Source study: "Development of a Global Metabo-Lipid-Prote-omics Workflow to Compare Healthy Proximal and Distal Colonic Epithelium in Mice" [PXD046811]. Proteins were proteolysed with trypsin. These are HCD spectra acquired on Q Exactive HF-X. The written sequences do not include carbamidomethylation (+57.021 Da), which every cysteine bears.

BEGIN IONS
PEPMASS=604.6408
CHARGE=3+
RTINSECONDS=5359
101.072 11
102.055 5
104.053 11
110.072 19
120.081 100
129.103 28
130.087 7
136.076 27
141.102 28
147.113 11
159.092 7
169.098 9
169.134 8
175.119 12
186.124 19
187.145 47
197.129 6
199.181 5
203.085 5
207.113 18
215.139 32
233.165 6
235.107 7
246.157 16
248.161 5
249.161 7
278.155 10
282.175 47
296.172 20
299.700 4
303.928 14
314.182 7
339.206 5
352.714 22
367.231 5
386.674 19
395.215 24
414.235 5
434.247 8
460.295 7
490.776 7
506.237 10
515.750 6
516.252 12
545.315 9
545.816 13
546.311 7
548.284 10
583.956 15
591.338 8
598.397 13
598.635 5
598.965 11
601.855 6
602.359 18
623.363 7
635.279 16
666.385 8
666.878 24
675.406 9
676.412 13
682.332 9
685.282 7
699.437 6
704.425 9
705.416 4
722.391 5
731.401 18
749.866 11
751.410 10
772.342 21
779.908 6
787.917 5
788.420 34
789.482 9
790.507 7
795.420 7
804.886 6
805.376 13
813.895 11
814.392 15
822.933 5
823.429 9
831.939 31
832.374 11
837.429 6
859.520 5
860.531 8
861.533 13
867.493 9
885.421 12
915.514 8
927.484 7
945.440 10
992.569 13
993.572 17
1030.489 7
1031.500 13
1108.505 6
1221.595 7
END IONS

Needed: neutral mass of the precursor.
Applying (m/z − 1.00728) × 3 yields 1810.901 Da.

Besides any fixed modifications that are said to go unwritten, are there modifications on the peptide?
Nope.

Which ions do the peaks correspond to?
y1 147.113 | y2 278.155 | y5 685.282 | y7 945.440 | y8 1108.505 | y9 1221.595 | b3 395.215 | b5 591.338 | b5^2 296.172 | b6 704.425 | b6^2 352.714 | b7 867.493 | b7^2 434.247 | y1-H2O 129.103 | y1-NH3 130.087 | precursor-H2O^3 598.635 | precursor-NH3^3 598.965 | imm E 102.055 | imm M 104.053 | imm H 110.072 | imm F 120.081 | imm Y 136.076

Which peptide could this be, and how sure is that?
RTHPVLYLFYEDMK
Reliability: 90%